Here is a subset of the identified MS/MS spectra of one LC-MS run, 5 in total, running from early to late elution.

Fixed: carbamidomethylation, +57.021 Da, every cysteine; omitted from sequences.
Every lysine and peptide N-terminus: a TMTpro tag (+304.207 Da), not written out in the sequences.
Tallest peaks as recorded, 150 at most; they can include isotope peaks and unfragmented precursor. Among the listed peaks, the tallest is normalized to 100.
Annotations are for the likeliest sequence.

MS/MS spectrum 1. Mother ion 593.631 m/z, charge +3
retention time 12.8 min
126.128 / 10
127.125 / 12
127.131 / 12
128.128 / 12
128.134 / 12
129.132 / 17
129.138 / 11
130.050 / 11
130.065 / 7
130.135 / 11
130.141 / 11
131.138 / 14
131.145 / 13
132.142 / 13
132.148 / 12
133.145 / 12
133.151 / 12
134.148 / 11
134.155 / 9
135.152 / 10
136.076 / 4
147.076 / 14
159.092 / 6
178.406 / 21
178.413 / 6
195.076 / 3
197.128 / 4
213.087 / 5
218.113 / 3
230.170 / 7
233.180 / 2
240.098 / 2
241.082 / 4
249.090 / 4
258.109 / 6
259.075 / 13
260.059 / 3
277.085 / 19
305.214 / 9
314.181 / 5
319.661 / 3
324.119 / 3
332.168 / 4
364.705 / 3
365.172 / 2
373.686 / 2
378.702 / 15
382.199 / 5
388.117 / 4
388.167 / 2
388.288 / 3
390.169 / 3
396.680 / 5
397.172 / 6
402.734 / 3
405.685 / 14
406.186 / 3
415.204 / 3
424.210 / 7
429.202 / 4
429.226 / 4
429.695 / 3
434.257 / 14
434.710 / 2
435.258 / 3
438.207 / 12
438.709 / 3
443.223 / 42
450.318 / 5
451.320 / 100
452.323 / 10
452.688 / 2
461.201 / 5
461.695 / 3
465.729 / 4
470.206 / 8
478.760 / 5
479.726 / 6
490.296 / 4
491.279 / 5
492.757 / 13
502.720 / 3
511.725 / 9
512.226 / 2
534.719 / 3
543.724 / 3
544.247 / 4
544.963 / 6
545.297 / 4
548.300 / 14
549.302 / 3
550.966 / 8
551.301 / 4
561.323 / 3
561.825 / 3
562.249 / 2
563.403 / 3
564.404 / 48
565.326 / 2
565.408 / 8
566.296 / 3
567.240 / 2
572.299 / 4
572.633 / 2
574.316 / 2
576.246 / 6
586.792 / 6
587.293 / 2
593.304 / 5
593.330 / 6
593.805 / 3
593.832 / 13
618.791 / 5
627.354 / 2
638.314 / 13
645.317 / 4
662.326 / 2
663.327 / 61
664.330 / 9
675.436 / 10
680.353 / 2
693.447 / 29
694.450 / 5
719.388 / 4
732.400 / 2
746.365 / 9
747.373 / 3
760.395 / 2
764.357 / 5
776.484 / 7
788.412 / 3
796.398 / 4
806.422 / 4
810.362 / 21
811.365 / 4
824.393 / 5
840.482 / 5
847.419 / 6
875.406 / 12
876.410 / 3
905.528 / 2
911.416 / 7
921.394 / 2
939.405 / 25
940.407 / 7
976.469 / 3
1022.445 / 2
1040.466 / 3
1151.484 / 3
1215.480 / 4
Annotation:
451.320 y1
564.404 y2
693.447 y3
840.482 y4
434.257 b1
548.300 b2
663.327 b3
810.362 b4
939.405 b5
1215.480 b7
675.436 y3-H2O
776.484 y4-CH4SO
905.528 y5-CH4SO
645.317 b3-H2O
746.365 b4-CH4SO
875.406 b5-CH4SO
921.394 b5-H2O
1022.445 b6-CH4SO
1151.484 b7-CH4SO
911.416 a5
572.299 prec-CH4SO^3
390.169 internal-M[+15.9949]EI
305.214 cleaved tag
126.128 tag reporter
127.125 tag reporter
127.131 tag reporter
128.128 tag reporter
128.134 tag reporter
129.132 tag reporter
129.138 tag reporter
130.135 tag reporter
130.141 tag reporter
131.138 tag reporter
131.145 tag reporter
132.142 tag reporter
132.148 tag reporter
133.145 tag reporter
133.151 tag reporter
134.148 tag reporter
134.155 tag reporter
135.152 tag reporter
435.258 b1+i
452.323 y1+i
549.302 b2+i
565.408 y2+i
572.633 prec-CH4SO^3+i
664.330 b3+i
694.450 y3+i
747.373 b4-CH4SO+i
811.365 b4+i
876.410 b5-CH4SO+i
940.407 b5+i
Potential peptides:
1. ENDM[+15.9949]EM[+15.9949]EIK 99%
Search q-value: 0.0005
Protein: ESF1 homolog (ESF1, Q9H501)
Residues the ladder does not order: none

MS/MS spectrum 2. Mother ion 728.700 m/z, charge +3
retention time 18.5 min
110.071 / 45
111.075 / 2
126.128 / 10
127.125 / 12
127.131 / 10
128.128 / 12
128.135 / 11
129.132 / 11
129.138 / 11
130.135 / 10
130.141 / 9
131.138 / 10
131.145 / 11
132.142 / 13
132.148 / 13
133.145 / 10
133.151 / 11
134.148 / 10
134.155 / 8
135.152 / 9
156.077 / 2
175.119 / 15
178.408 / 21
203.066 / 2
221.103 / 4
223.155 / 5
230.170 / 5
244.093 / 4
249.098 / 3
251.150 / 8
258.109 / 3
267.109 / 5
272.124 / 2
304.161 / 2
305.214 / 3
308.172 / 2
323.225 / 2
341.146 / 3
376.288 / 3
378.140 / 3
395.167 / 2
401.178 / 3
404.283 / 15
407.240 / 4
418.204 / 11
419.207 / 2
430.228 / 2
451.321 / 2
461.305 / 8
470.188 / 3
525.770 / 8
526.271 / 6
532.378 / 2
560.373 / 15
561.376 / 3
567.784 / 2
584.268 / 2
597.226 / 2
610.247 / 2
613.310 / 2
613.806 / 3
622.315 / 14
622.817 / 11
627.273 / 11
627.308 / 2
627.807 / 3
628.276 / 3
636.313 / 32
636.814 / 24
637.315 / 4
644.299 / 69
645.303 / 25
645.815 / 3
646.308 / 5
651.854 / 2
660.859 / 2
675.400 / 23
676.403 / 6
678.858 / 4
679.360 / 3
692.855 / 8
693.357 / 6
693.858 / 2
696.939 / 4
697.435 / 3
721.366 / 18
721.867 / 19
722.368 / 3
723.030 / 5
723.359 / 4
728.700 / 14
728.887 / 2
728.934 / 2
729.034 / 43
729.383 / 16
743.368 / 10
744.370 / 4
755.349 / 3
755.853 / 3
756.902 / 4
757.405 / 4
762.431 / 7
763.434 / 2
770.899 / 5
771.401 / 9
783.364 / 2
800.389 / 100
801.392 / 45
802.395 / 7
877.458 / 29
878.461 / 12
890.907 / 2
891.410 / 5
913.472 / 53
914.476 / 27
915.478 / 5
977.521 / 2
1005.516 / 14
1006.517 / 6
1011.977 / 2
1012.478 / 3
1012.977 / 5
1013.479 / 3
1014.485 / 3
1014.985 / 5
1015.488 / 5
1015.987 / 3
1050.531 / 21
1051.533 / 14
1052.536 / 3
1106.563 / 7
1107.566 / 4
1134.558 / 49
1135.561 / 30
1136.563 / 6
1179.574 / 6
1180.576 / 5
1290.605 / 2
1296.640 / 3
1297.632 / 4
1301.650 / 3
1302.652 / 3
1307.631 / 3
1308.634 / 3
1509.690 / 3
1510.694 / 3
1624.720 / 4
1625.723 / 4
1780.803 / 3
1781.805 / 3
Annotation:
175.119 y1
304.161 y2
418.204 y3
644.299 y5
743.368 y6
800.389 y7
913.472 y8
1050.531 y9
525.770 y9^2
1179.574 y10
1307.631 y11
1509.690 y13
755.349 y13^2
1624.720 y14
1780.803 y16
890.907 y16^2
404.283 b1
461.305 b2
560.373 b3
675.400 b4
762.431 b5
877.458 b6
1005.516 b7
1134.558 b8
636.313 b9^2
692.855 b10^2
721.366 b11^2
770.899 b12^2
401.178 y3-NH3
627.273 y5-NH3
783.364 y7-NH3
1290.605 y11-NH3
627.308 b9-H2O^2
376.288 a1
532.378 a3
977.521 a7
1106.563 a8
723.030 prec-NH3^3
728.700 prec^3
203.066 internal-DS
223.155 internal-HL-CO
244.093 internal-DQ
249.098 internal-EH-H2O
251.150 internal-HL
258.109 internal-QE
267.109 internal-EH
272.124 internal-GVD
308.172 internal-HLG
341.146 internal-PEN
395.167 internal-QEH
407.240 internal-HLGV
470.188 internal-PENE
110.071 imm H
305.214 cleaved tag
126.128 tag reporter
127.125 tag reporter
127.131 tag reporter
128.128 tag reporter
128.135 tag reporter
129.132 tag reporter
129.138 tag reporter
130.135 tag reporter
130.141 tag reporter
131.138 tag reporter
131.145 tag reporter
132.142 tag reporter
132.148 tag reporter
133.145 tag reporter
133.151 tag reporter
134.148 tag reporter
134.155 tag reporter
135.152 tag reporter
111.075 imm H+i
419.207 y3+i
526.271 y9^2+i
561.376 b3+i
627.807 b9-H2O^2+i
628.276 y5-NH3+i
636.814 b9^2+i
637.315 b9^2+2i
645.303 y5+i
646.308 y5+2i
676.403 b4+i
693.357 b10^2+i
693.858 b10^2+2i
721.867 b11^2+i
722.368 b11^2+2i
723.359 prec-NH3^3+i
744.370 y6+i
755.853 y13^2+i
763.434 b5+i
771.401 b12^2+i
801.392 y7+i
802.395 y7+2i
878.461 b6+i
891.410 y16^2+i
914.476 y8+i
915.478 y8+2i
1006.517 b7+i
1051.533 y9+i
1052.536 y9+2i
1107.566 a8+i
1135.561 b8+i
1136.563 b8+2i
1180.576 y10+i
1308.634 y11+i
1510.694 y13+i
1625.723 y14+i
1781.805 y16+i
Potential peptides:
1. VGVDSDQEHLGVPENER 99%
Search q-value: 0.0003
Protein: Sodium/hydrogen exchanger 6 (SLC9A6, Q92581)
Residues the ladder does not order: P13-E14

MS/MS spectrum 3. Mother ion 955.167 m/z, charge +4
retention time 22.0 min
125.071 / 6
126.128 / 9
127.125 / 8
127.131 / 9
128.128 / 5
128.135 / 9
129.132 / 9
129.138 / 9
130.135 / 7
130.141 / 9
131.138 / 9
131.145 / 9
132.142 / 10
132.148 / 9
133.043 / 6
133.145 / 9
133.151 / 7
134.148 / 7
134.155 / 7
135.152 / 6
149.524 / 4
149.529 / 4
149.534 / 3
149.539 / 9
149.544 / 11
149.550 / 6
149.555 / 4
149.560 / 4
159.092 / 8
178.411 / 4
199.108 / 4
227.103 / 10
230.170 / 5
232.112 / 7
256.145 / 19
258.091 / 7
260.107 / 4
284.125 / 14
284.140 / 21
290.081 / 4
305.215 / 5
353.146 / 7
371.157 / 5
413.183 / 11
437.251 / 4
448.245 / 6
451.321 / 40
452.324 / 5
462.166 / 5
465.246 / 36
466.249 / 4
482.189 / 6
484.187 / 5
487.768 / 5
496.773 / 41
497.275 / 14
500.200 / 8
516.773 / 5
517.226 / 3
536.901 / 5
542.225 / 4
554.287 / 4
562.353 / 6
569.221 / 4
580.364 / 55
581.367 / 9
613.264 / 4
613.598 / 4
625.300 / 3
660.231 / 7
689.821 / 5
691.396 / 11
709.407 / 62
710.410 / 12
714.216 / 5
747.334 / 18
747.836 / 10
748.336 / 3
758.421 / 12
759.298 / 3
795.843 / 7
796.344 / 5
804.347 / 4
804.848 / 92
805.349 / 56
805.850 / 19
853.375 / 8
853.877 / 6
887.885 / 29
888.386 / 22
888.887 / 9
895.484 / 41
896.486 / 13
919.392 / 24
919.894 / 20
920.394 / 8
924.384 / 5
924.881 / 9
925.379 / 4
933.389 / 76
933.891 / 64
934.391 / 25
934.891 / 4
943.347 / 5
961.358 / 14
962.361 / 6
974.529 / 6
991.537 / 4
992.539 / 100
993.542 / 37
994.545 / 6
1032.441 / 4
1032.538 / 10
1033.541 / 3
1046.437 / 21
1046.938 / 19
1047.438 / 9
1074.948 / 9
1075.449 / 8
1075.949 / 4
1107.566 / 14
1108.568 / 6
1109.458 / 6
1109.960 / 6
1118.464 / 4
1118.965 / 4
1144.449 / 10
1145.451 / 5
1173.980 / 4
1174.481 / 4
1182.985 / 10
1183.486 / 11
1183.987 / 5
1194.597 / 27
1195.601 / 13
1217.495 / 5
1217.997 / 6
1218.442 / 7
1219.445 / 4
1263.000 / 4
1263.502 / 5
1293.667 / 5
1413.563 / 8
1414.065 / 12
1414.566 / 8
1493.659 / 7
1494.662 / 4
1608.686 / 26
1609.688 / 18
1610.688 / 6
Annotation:
451.321 y1
580.364 y2
709.407 y3
992.539 y5
496.773 y5^2
1107.566 y6
554.287 y6^2
1194.597 y7
1293.667 y8
465.246 b1
758.421 b4
895.484 b5
448.245 b5^2
1032.538 b6
516.773 b6^2
625.300 b8^2
689.821 b9^2
1493.659 b10
747.334 b10^2
1608.686 b11
804.848 b11^2
536.901 b11^3
853.375 b12^2
933.389 b13^2
1046.437 b15^2
1074.948 b16^2
1118.464 b17^2
1182.985 b18^2
1263.000 b19^2
1413.563 b22^2
562.353 y2-H2O
691.396 y3-H2O
974.529 y5-H2O
487.768 y5-H2O^2
795.843 b11-H2O^2
924.384 b13-H2O^2
1109.458 b17-H2O^2
1173.980 b18-H2O^2
437.251 a1
199.108 internal-PE-CO
227.103 internal-PE
232.112 internal-CV-CO
256.145 internal-PW-CO
258.091 internal-PC
260.107 internal-CV
284.125 internal-PEG
284.140 internal-PW
290.081 internal-CE
371.157 internal-PEGS
413.183 internal-PWE
462.166 internal-CVSD
484.187 internal-PCPE
500.200 internal-PEGSE
542.225 internal-PWEE
660.231 internal-PEGSEC
133.043 imm C(cam)
159.092 imm W
305.215 cleaved tag
126.128 tag reporter
127.125 tag reporter
127.131 tag reporter
128.128 tag reporter
128.135 tag reporter
129.132 tag reporter
129.138 tag reporter
130.135 tag reporter
130.141 tag reporter
131.138 tag reporter
131.145 tag reporter
132.142 tag reporter
132.148 tag reporter
133.145 tag reporter
133.151 tag reporter
134.148 tag reporter
134.155 tag reporter
135.152 tag reporter
452.324 y1+i
466.249 b1+i
497.275 y5^2+i
581.367 y2+i
710.410 y3+i
747.836 b10^2+i
748.336 b10^2+2i
796.344 b11-H2O^2+i
805.349 b11^2+i
805.850 b11^2+2i
853.877 b12^2+i
896.486 b5+i
924.881 b13-H2O^2+i
925.379 b13-H2O^2+2i
933.891 b13^2+i
934.391 b13^2+2i
934.891 b13^2+3i
993.542 y5+i
994.545 y5+2i
1033.541 b6+i
1046.938 b15^2+i
1047.438 b15^2+2i
1075.449 b16^2+i
1075.949 b16^2+2i
1108.568 y6+i
1109.960 b17-H2O^2+i
1118.965 b17^2+i
1174.481 b18-H2O^2+i
1183.486 b18^2+i
1183.987 b18^2+2i
1195.601 y7+i
1263.502 b19^2+i
1414.065 b22^2+i
1414.566 b22^2+2i
1494.662 b10+i
1609.688 b11+i
1610.688 b11+2i
Potential peptides:
1. CPPVHHGCEDDPCPEGSECVSDPWEEK 99%
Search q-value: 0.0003
Protein: Protocadherin Fat 1 (FAT1, Q14517)
Residues the ladder does not order: P2-V4, G7-C8, P14-E15, P23-W24

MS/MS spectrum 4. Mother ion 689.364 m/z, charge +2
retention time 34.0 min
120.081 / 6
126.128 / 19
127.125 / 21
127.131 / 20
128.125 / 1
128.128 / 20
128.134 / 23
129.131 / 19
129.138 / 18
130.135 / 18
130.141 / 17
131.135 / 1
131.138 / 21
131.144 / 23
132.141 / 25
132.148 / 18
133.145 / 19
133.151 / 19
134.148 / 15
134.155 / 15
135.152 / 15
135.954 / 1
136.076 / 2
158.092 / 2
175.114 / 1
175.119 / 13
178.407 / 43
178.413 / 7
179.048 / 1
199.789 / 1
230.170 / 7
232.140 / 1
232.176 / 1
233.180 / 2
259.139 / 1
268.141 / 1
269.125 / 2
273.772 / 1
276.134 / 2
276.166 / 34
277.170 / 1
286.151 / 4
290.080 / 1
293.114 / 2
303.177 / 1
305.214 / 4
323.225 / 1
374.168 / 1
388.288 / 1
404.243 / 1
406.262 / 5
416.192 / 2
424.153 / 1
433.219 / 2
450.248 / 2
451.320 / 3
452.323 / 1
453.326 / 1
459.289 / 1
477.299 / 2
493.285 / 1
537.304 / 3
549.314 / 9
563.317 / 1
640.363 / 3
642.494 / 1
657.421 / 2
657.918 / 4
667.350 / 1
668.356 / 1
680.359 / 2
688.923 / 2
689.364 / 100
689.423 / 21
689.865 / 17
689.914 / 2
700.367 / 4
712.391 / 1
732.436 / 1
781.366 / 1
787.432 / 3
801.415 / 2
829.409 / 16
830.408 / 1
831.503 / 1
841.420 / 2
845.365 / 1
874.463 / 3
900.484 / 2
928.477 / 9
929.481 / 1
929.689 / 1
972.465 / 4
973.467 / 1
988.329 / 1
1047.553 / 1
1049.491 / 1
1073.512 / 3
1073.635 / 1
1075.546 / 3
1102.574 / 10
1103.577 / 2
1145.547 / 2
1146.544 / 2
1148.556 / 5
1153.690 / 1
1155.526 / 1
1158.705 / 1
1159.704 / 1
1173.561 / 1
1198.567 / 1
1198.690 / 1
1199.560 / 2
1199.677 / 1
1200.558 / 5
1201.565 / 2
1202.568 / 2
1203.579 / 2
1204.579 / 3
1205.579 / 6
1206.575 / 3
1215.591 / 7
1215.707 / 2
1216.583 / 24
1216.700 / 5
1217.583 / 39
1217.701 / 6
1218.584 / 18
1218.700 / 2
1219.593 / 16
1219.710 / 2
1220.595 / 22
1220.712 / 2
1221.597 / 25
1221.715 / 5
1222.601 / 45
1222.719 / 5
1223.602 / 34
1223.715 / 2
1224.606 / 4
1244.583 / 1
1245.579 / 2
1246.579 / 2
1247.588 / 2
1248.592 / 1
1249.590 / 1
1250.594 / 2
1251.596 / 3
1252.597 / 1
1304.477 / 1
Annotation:
175.119 y1
303.177 y2
450.248 y3
549.314 y4
841.420 y6
972.465 y7
406.262 b1
537.304 b2
700.367 b3
829.409 b4
928.477 b5
1075.546 b6
158.092 y1-NH3
286.151 y2-NH3
433.219 y3-NH3
801.415 a4
900.484 a5
1047.553 a6
680.359 prec-H2O^2
689.364 prec^2
120.081 imm F
136.076 imm Y
305.214 cleaved tag
126.128 tag reporter
127.125 tag reporter
127.131 tag reporter
128.125 tag reporter
128.128 tag reporter
128.134 tag reporter
129.131 tag reporter
129.138 tag reporter
130.135 tag reporter
130.141 tag reporter
131.135 tag reporter
131.138 tag reporter
131.144 tag reporter
132.141 tag reporter
132.148 tag reporter
133.145 tag reporter
133.151 tag reporter
134.148 tag reporter
134.155 tag reporter
135.152 tag reporter
689.865 prec^2+i
830.408 b4+i
929.481 b5+i
973.467 y7+i
Potential peptides:
1. TMYEVFQR 99%
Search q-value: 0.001
Protein: Long-chain-fatty-acid--CoA ligase 5 (ACSL5, Q9ULC5)
Residues the ladder does not order: none

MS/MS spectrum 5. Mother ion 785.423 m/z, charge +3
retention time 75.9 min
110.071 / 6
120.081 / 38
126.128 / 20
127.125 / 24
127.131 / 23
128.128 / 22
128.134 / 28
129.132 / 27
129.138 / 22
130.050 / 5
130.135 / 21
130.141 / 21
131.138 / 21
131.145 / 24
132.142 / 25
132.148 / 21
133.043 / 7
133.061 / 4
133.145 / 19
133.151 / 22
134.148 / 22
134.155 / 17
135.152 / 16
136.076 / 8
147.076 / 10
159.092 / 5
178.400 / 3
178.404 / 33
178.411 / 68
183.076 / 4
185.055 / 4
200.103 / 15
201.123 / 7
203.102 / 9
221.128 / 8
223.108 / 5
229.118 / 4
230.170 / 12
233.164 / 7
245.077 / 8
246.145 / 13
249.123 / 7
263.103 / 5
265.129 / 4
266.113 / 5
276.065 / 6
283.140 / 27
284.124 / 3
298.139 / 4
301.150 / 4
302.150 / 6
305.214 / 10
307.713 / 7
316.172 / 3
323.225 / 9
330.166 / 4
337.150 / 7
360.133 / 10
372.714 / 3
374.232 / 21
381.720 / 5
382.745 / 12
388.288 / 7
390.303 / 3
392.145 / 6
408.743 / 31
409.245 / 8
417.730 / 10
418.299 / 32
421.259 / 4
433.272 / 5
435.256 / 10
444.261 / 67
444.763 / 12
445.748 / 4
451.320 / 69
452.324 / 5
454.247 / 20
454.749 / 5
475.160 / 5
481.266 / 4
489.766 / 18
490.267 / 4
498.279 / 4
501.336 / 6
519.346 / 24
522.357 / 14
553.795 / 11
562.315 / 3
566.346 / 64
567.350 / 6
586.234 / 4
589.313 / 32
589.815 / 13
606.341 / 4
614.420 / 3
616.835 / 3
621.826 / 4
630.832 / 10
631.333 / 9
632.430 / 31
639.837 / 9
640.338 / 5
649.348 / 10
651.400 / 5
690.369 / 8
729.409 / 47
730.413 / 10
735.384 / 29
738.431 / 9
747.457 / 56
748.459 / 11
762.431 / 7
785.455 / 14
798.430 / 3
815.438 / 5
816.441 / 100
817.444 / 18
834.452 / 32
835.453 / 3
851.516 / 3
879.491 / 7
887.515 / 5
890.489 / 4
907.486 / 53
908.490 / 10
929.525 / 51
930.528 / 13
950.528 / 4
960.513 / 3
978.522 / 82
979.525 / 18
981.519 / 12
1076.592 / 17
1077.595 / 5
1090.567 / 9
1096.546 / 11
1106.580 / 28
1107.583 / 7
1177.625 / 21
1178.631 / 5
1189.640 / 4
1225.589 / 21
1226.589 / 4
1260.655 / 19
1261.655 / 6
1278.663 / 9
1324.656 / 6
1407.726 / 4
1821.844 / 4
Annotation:
451.320 y1
566.346 y2
729.409 y3
816.441 y4
929.525 y5
1076.592 y6
418.299 b1
519.346 b2
632.430 b3
747.457 b4
907.486 b5
978.522 b6
1106.580 b7
1177.625 b8
1278.663 b9
798.430 y4-H2O
501.336 b2-H2O
614.420 b3-H2O
960.513 b6-H2O
1260.655 b9-H2O
1407.726 b10-H2O
390.303 a1
879.491 a5
950.528 a6
200.103 internal-AQ
201.123 internal-IS
221.128 internal-TF-CO
229.118 internal-LD
249.123 internal-TF
276.065 internal-DC
283.140 internal-QAT-H2O
301.150 internal-QAT
330.166 internal-TLD
360.133 internal-CAQ
475.160 internal-DCAQ
120.081 imm F
133.043 imm C(cam)
136.076 imm Y
305.214 cleaved tag
126.128 tag reporter
127.125 tag reporter
127.131 tag reporter
128.128 tag reporter
128.134 tag reporter
129.132 tag reporter
129.138 tag reporter
130.135 tag reporter
130.141 tag reporter
131.138 tag reporter
131.145 tag reporter
132.142 tag reporter
132.148 tag reporter
133.145 tag reporter
133.151 tag reporter
134.148 tag reporter
134.155 tag reporter
135.152 tag reporter
452.324 y1+i
567.350 y2+i
730.413 y3+i
748.459 b4+i
817.444 y4+i
908.490 b5+i
930.528 y5+i
979.525 b6+i
1077.595 y6+i
1107.583 b7+i
1178.631 b8+i
1261.655 b9-H2O+i
Potential peptides:
1. ITLDCAQATFISYDK 99%
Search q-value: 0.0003
Protein: Cleavage and polyadenylation specificity factor subunit 1 (CPSF1, Q10570)
Residues the ladder does not order: none

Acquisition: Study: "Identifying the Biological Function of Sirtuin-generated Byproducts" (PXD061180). This sample is of Homo sapiens origin. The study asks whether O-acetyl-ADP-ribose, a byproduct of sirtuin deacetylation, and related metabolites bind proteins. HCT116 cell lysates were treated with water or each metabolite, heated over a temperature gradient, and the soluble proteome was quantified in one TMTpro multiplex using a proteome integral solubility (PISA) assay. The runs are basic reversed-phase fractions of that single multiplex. The sample: strain: HCT116; material: cell lysate; extract: soluble fraction after 48-58 °C heat gradient; multiplexed treatments: water control, O-acetyl-ADP-ribose, ADP-ribose, nicotinamide, NAD, AMP (1 mM each). Digestion of the proteins employed trypsin. Precursors were fragmented using HCD; instrument: Orbitrap Fusion Lumos.